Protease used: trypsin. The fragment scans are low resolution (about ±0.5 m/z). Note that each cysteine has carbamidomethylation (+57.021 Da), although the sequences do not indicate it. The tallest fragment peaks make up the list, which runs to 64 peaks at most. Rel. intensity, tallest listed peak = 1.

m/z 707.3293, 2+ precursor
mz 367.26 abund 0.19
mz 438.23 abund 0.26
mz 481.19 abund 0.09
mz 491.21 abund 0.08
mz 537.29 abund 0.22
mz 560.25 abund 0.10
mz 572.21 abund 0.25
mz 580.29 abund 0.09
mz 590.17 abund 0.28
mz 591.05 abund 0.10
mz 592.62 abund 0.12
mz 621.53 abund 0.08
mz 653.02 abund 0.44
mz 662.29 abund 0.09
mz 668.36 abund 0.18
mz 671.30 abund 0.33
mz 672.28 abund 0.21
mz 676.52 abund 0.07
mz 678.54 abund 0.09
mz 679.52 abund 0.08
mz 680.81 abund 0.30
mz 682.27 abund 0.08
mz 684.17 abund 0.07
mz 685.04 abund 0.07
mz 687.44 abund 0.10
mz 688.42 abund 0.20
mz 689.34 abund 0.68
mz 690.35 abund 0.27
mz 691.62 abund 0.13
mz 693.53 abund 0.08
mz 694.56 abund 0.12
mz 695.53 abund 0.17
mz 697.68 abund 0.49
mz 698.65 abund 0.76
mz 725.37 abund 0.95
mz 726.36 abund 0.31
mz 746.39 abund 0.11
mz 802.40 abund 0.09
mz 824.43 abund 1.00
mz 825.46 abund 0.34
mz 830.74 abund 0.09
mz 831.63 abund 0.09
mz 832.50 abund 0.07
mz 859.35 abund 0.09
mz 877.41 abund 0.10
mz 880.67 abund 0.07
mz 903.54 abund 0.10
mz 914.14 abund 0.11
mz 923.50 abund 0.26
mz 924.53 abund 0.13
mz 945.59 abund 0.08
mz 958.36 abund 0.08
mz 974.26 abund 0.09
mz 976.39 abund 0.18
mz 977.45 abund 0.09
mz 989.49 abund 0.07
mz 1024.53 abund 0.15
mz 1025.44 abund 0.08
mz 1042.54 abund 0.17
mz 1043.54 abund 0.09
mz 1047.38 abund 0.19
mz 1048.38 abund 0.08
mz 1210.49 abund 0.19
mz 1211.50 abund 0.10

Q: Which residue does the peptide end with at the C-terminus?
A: Lysine, K.

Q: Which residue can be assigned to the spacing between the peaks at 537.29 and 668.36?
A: The gap amounts to 131.07; the matching residue is methionine (M) at residue mass 131.04.

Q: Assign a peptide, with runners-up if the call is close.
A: GGDCTVVGMVAYGK (prob. 99%)

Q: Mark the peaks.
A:
367.26,y3
438.23,y4
537.29,y5
668.36,y6
725.37,y7
824.43,y8
923.50,y9
1024.53,y10
491.21,b5
590.17,b6
689.34,b7
746.39,b8
877.41,b9
976.39,b10
1047.38,b11
1210.49,b12
572.21,b6-H2O
671.30,b7-H2O
859.35,b9-H2O
958.36,b10-H2O
698.65,precursor-H2O(2+)
591.05,b6 isotope
690.35,b7 isotope
726.36,y7 isotope
825.46,y8 isotope
924.53,y9 isotope
977.45,b10 isotope
1025.44,y10 isotope
1048.38,b11 isotope
1211.50,b12 isotope